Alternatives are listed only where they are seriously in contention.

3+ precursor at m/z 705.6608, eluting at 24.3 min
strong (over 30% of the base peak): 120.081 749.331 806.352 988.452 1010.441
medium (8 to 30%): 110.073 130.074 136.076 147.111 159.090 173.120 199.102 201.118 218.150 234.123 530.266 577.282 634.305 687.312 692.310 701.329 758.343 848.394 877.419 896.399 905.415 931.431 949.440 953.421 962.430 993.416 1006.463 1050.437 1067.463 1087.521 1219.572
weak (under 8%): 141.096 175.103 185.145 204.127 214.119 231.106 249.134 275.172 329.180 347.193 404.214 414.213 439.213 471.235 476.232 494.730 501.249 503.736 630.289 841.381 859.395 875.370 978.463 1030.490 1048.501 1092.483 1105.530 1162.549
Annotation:
| m/z | ion |
|---|---|
| 147.111 | y1 +K |
| 218.150 | y2 +A |
| 347.193 | y3 +E |
| 476.232 | y4 +E |
| 577.282 | y5 +T |
| 692.310 | y6 +D |
| 749.331 | y7 +G |
| 896.399 | y8 +F |
| 1010.441 | y9 +N |
| 414.213 | b3 +LYH |
| 501.249 | b4 +S |
| 687.312 | b5 +E(cam) |
| 758.343 | b6 +A |
| 905.415 | b7 +F |
| 1006.463 | b8 +T |
| 503.736 | b8 2+ |
| 1105.530 | b9 +V |
| 1219.572 | b10 +N |
| 329.180 | y3-H2O |
| 993.416 | y9-NH3 |
| 1092.483 | y10-NH3 |
| 988.452 | b8-H2O |
| 494.730 | b8-H2O 2+ |
| 1087.521 | b9-H2O |
| 877.419 | a7 |
| 978.463 | a8 |
| 214.119 | internal VN |
| 110.073 | imm H |
| 120.081 | imm F |
| 136.076 | imm Y |
Match: LYHSE(cam)AFTVNFGDTEEAK
Confidence: 35%
Competing matches: LYH(cam)SEAFTVNFGDTEEAK [25%]; (cam)-LYHSEAFTVNFGDTEEAK [5%]; other [35%]
Same sequence; the site is what is uncertain.

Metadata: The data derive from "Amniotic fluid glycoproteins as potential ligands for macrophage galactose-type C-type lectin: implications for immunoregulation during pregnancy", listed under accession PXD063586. Organism: Homo sapiens. Sample conditions: material: amniotic fluid. The proteins were cleaved with trypsin. Measured on Orbitrap Exploris 480.